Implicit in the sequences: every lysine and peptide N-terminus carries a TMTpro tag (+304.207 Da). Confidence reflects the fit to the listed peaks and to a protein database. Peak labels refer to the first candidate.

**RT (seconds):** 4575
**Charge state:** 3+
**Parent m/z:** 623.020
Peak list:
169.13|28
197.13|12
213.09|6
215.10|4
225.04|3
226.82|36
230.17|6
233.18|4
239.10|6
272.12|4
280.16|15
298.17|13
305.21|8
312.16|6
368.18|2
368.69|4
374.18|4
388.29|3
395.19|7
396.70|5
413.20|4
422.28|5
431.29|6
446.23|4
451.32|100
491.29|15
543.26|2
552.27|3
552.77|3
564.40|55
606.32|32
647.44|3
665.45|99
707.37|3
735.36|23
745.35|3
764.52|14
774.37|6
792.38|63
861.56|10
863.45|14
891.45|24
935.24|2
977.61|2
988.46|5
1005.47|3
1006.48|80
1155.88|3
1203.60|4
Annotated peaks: internal-PV-CO (169.13), internal-PV (197.13), internal-DP (213.09), internal-VD (215.10), internal-GVD (272.12), internal-PVT-H2O (280.16), internal-PVT (298.17), cleaved tag (305.21), internal-VDP (312.16), internal-DPVT (413.20), y5-H2O++ (422.28), y5++ (431.29), y1+ (451.32), b1+ (491.29), y2+ (564.40), b2+ (606.32), y3-H2O+ (647.44), y3+ (665.45), a3+ (707.37), b3+ (735.36), y4+ (764.52), b4-H2O+ (774.37), b4+ (792.38), y5+ (861.56), a5+ (863.45), b5+ (891.45), b6-H2O+ (988.46), b6+ (1006.48)
Sequences that fit:
- WDEGVDPVTLK | 0.99
Modifications: only the fixed ones | Theoretical neutral mass: 1866.0384 Da | Intensity explained: 86% | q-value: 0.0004

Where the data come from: The sample was obtained from Bdellovibrio bacteriovorus HD100. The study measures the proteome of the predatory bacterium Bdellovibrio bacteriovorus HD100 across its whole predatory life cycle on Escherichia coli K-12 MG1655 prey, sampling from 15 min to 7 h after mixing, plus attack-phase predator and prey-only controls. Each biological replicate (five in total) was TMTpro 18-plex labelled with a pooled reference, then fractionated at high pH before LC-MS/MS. Sample details: strain: HD100 and K-12 MG1655; material: cell pellet; genotype: wild type; medium: Ca/HEPES buffer. The proteins had been digested by trypsin. Spectrometer: Orbitrap Fusion Lumos.